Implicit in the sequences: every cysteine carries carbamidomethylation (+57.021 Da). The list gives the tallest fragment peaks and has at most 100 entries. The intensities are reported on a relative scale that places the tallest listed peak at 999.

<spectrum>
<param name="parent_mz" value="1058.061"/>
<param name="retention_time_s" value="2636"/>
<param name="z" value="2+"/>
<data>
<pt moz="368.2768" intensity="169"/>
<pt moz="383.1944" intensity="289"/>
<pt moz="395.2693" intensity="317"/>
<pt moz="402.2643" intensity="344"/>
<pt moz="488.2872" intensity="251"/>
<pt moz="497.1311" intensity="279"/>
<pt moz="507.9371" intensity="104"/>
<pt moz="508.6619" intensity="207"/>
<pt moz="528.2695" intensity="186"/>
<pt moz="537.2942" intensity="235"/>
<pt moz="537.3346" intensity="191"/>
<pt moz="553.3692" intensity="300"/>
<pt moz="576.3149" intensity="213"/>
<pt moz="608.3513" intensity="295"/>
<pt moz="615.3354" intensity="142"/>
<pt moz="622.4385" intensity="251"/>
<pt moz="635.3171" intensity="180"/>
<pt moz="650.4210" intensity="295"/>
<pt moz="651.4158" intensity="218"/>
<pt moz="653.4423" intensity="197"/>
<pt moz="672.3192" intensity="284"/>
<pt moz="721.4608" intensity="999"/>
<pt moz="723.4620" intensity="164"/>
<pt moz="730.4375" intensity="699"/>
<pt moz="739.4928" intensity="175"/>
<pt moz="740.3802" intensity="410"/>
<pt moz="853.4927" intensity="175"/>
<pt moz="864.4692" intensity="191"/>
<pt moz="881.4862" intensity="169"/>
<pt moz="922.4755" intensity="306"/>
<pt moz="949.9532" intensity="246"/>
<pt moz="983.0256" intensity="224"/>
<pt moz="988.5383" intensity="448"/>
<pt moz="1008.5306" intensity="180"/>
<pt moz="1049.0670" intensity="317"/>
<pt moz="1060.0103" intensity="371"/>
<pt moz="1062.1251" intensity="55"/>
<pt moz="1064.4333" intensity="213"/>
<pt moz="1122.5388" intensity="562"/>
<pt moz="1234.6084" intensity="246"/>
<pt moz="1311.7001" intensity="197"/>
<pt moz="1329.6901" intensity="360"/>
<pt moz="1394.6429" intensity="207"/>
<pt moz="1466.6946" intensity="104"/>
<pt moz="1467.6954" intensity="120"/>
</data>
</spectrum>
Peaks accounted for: 402.2643 [y4]; 730.4375 [y8]; 1008.5306 [y10]; 1234.6084 [y12]; 1394.6429 [y13]; 537.3346 [b6]; 650.4210 [b7]; 721.4608 [b8]; 881.4862 [b9]; 853.4927 [a9]; 1049.0670 [precursor-H2O++]
Candidates, best first:
1. AAPALLIACPEYN(+0.98)GGLTAALK | 90%
Modified residues: deamidation on N13; Molecular formula: C95H155N23O29S; Calculated mass: 2114.1082 Da; Share of listed intensity explained: 32%; Protein: NADPH-dependent FMN reductase family protein (CCNA_01605, A0A0H3C714); Position in protein: 66-86; Species: Caulobacter vibrioides; Order not fixed by the main ion series: A1-L6, P10-E11, Y12-N13, G14-T17, A18-K21

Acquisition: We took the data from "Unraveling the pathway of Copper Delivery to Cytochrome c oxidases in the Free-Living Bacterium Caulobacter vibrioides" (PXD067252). Sample origin: Caulobacter vibrioides NA1000. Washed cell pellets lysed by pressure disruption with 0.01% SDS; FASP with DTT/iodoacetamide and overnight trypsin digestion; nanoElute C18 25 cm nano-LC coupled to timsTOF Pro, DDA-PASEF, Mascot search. Sample conditions: strain: NA1000; material: whole cells. The proteins were cleaved with trypsin. What were the spectra measured on? timsTOF Pro.